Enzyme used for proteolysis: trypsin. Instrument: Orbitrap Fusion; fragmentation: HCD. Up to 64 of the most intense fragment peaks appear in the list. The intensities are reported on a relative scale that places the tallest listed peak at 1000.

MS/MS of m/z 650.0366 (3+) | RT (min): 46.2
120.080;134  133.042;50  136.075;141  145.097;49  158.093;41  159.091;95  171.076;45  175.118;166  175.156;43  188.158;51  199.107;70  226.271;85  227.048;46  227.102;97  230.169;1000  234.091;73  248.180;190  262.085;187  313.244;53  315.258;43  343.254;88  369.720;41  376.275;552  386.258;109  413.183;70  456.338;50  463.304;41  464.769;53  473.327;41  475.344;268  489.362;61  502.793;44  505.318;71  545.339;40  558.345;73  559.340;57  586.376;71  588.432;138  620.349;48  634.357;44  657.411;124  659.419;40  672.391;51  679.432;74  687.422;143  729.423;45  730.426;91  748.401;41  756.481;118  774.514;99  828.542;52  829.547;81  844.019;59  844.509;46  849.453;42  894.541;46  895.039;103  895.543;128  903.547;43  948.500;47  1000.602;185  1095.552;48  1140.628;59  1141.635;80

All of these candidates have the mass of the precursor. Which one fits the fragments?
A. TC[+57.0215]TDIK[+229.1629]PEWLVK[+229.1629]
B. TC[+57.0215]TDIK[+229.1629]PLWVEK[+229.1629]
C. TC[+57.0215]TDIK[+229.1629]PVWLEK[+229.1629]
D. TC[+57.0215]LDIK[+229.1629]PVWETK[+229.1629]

A, TC[+57.0215]TDIK[+229.1629]PEWLVK[+229.1629]. Count the b and y ions that match: 10 for A, 8 for B, 8 for C and 3 for D.

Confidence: very high
Fragment assignments:
| m/z | ion |
|---|---|
| 230.169 | tag ion |
| 376.275 | y1 |
| 475.344 | y2 |
| 262.085 | b2 |
| 1000.602 | y6 |
| 687.422 | internal TDIK[+229.1629] |
| 588.432 | y3 |
| 774.514 | y4 |
| 159.091 | imm(W) |
| 679.432 | y7(2+) |
| 234.091 | a2 |
| 586.376 | internal DIK[+229.1629] |
| 413.183 | internal PEW |
| 844.019 | y10(2+) |
| 133.042 | imm(C(cam)) |
| 948.500 | b6 |
| 903.547 | y5 |